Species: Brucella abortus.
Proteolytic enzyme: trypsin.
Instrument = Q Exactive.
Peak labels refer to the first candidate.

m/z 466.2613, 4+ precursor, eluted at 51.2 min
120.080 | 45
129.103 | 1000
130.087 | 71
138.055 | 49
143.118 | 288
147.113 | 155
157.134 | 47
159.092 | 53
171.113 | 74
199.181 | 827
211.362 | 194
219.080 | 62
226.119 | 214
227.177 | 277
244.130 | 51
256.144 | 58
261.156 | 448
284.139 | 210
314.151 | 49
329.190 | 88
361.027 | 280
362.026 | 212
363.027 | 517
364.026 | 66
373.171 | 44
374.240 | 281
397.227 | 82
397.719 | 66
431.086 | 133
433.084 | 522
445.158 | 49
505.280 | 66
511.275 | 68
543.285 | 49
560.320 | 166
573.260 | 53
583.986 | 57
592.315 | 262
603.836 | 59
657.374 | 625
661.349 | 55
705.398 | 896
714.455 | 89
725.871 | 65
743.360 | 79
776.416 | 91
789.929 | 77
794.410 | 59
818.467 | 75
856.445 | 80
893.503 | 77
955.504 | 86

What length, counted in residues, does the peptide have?
A total of 16 residues.

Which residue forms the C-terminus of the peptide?
That is lysine (K).

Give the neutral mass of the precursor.
The calculation (m/z − 1.00728) × 4 returns 1861.016 Da.

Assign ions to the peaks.
* 147.113 = y1 +K
* 261.156 = y2 +N
* 374.240 = y3 +I
* 560.320 = y4 +W
* 657.374 = y5 +P
* 329.190 = y5 2+
* 397.719 = y6 2+ +H
* 893.503 = y7 +V
* 603.836 = y10 2+ +EAI
* 661.349 = y11 2+ +D
* 725.871 = y12 2+ +E
* 171.113 = b2 +LG
* 856.445 = b8
* 129.103 = y1-H2O
* 130.087 = y1-NH3
* 244.130 = y2-NH3
* 143.118 = a2
* 373.171 = int KED
* 397.227 = int PWI
* 445.158 = int EDEA
* 159.092 = W immonium

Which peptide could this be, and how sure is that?
LGLKEDEAIVHPWINK - 99%

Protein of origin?
Protein translocase subunit SecA (secA, Q57AV4), residues 606 to 621.

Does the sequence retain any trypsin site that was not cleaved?
1, C-terminal to K4.

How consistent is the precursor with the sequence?
Taking 466.2597 as the calculated m/z, the error equals +3.4 ppm.